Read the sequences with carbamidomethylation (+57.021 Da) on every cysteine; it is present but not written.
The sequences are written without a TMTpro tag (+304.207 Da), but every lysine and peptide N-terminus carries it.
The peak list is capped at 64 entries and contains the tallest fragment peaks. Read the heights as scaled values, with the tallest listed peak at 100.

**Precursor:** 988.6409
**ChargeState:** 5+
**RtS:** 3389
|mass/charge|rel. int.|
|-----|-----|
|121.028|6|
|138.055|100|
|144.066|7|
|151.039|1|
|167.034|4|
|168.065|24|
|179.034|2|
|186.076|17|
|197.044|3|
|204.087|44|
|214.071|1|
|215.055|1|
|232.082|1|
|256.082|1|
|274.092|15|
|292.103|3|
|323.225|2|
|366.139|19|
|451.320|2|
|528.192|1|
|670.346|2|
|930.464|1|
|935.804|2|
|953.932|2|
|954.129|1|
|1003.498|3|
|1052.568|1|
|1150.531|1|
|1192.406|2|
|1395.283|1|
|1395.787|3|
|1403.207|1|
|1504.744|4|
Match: no peptide assigned

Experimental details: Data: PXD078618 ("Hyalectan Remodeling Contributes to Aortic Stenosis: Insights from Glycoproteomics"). Derived from Homo sapiens. Conditions of this sample: material: aortic valve leaflet; extract: guanidine HCl extract, glycopeptide enriched (HILIC-Z); multiplexed groups: control valve, noncalcified and calcified regions of diseased valve, pooled reference. Proteolysis was carried out with trypsin. Which instrument and fragmentation? Orbitrap Ascend and HCD.